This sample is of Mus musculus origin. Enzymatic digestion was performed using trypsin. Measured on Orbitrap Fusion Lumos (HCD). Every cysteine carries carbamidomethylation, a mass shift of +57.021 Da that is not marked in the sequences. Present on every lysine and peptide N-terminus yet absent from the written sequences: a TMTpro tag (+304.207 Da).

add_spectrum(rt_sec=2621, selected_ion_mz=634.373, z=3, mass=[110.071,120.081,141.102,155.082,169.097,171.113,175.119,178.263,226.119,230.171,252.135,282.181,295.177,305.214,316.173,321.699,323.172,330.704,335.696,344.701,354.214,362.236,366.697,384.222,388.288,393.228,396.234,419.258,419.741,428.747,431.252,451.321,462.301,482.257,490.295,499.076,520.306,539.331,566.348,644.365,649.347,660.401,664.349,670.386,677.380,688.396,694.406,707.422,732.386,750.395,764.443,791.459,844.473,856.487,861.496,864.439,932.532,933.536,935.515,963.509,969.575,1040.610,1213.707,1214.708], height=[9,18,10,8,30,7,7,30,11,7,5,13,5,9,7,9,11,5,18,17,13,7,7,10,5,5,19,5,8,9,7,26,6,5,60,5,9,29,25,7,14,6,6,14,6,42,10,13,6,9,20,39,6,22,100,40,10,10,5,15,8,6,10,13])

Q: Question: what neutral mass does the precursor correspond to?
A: 1900.097 Da, calculated as (m/z − 1.00728) × 3.

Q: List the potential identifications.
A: GQPTPALAPGPAPAPVR
Reliability: 0.99

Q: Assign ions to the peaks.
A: 175.12 -> y1; 539.33 -> y5; 707.42 -> y7; 354.21 -> y7(2+); 764.44 -> y8; 861.50 -> y9; 431.25 -> y9(2+); 932.53 -> y10; 1213.71 -> y13; 362.24 -> b1; 490.30 -> b2; 688.40 -> b4; 856.49 -> b6; 969.58 -> b7; 1040.61 -> b8; 844.47 -> y9-17; 670.39 -> b4-18; 462.30 -> a2; 660.40 -> a4; 141.10 -> internal PA-28; 155.08 -> internal PG; 169.10 -> internal PA; 226.12 -> internal QP; 252.14 -> internal PGP; 282.18 -> internal PAL; 323.17 -> internal APGP; 305.21 -> cleaved tag; 933.54 -> y10 M+1; 1214.71 -> y13 M+1

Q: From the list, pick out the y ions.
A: y1, y5, y7, y8, y9, y10 and y13.

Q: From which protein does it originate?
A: DnaJ homolog subfamily B member 6 (Dnajb6, O54946), residues 247 to 263.